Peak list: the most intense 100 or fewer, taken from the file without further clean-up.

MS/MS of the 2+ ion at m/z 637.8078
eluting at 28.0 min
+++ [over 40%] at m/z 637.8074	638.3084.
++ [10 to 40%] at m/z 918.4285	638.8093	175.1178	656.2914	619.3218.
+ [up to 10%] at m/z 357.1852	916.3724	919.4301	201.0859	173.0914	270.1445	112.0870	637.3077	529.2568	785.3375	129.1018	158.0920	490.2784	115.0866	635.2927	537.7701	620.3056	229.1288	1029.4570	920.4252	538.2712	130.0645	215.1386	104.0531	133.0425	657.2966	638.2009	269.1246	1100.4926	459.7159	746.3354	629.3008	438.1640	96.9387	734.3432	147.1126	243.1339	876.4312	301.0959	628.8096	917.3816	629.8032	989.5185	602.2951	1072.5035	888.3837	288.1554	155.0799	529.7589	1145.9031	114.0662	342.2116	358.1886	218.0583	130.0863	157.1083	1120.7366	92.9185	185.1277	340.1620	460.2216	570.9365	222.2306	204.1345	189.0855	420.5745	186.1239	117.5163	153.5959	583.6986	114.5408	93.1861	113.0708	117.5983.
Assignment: AERPSDEMLAR, high, 99%
Mods: none; Chemical formula: C51H87N17O19S; Matched intensity: 79%; Backbone bonds with an ion: 9 of 10; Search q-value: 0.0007; Protein match: Putative periplasmic serine endoprotease DegP-like (htrA, A0A0K2GGK4); Termini: one end was not made by the enzyme; Stretches of unproven order: P4-S5
Fragment annotation: 104.0531 [imm. M] | 112.0870 [imm. R-NH3] | 157.1083 [y1-H2O] | 158.0920 [y1-NH3] | 173.0914 [a2] | 175.1178 [y1] | 185.1277 [internal-LA] | 201.0859 [b2] | 229.1288 [y2-NH3] | 340.1620 [b3-NH3] | 342.2116 [y3-NH3] | 357.1852 [b3] | 358.1886 [b3 13C] | 459.7159 [y8²⁺] | 460.2216 [y8²⁺ 13C] | 490.2784 [y4] | 529.2568 [y9-NH3²⁺] | 529.7589 [y9-NH3²⁺ 13C] | 537.7701 [y9²⁺] | 538.2712 [y9²⁺ 13C] | 602.2951 [y10²⁺] | 619.3218 [y5] | 628.8096 [parent-H2O²⁺] | 629.3008 [parent-NH3²⁺] | 629.8032 [parent-NH3²⁺ 13C] | 637.8074 [parent²⁺] | 638.3084 [parent²⁺ 13C] | 638.8093 [parent²⁺ 13C2] | 656.2914 [b6] | 657.2966 [b6 13C] | 734.3432 [y6] | 785.3375 [b7] | 888.3837 [a8] | 916.3724 [b8] | 917.3816 [b8 13C] | 918.4285 [y8] | 919.4301 [y8 13C] | 920.4252 [y8 13C2] | 1029.4570 [b9] | 1072.5035 [a10] | 1100.4926 [b10]

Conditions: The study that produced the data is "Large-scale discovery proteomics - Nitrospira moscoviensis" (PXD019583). The sample was obtained from Nitrospira moscoviensis. Sample details: run type: fraction series; strain: M-1; genome: NZ_CP011801.1; material: cells; medium: NOB mineral salts medium with nitrite; setting: membrane bioreactor, steady state; extract: soluble protein fraction, high pH reversed-phase fractionated; fraction: high pH fraction 2. Digestion of the proteins employed trypsin. Acquisition was done on Q Exactive.